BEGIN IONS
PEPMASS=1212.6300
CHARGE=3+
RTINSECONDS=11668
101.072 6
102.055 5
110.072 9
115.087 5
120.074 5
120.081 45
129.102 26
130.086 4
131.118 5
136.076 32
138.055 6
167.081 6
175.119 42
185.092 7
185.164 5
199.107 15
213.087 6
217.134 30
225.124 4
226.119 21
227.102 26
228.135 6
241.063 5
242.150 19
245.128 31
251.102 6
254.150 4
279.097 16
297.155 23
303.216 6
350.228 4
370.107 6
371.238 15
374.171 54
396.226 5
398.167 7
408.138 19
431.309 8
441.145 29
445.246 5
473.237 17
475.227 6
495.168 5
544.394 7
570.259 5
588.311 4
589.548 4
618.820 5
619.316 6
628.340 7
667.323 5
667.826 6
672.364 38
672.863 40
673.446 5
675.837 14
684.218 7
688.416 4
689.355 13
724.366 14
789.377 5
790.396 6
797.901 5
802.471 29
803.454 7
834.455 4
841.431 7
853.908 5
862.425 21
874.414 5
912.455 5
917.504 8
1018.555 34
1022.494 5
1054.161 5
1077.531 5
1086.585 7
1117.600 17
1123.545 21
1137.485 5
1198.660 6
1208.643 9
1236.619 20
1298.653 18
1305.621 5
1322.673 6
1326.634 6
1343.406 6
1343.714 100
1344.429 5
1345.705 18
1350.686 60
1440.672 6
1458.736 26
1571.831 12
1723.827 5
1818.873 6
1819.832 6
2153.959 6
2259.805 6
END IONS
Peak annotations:
* 175.119 = y1 +R
* 303.216 = y2 +K
* 431.309 = y3 +K
* 544.394 = y4 +I
* 673.446 = y5 +E
* 802.471 = y6 +E
* 917.504 = y7 +D
* 1018.555 = y8 +T
* 1117.600 = y9 +V
* 1343.714 = y11 +PE
* 672.364 = y11++
* 1458.736 = y12 +D
* 1571.831 = y13 +I
* 371.238 = b3 +LTR
* 862.425 = b8
* 1123.545 = b10 +FN
* 1236.619 = b11 +L
* 618.820 = b11++
* 1350.686 = b12 +N
* 675.837 = b12++
* 724.366 = b13++ +P
* 797.901 = b14++ +F
* 1723.827 = b15 +E
* 841.431 = y14-H2O++
* 667.323 = b12-NH3++
* 789.377 = b14-NH3++
* 853.908 = b15-NH3++
* 1208.643 = a11
* 1322.673 = a12
* 185.092 = DP-CO internal
* 199.107 = PE-CO internal
* 213.087 = DP internal
* 217.134 = PF-CO internal
* 227.102 = PE internal
* 228.135 = NL internal
* 242.150 = LQ internal
* 245.128 = PF internal
* 251.102 = SY internal
* 374.171 = PFE internal
* 398.167 = SYF internal
* 473.237 = PFEV internal
* 101.072 = Q immonium
* 102.055 = E immonium
* 120.081 = F immonium
* 136.076 = Y immonium
* 619.316 = b11++ 13C
* 667.826 = b12-NH3++ 13C
* 672.863 = y11++ 13C
Match: LTRPGSSYFNLNPFEVLQIDPEVTDEEIKKR with an M+1 precursor
Certainty: strong
Other possibilities: n/a
Formula: C163H256N42O52
Cleavages seen: 20 of 30
Source protein: DnaJ homolog subfamily C member 8 (DNAJC8, O75937)
Location: 46-76

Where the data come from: Sample from Homo sapiens. Sample conditions: material: peripheral blood mononuclear cells; treatment: inflammatory stimulation; extract: nuclear proteins; method: Q Exactive LC-MS/MS. The enzyme used for digestion was trypsin. Fragmentation technique: HCD.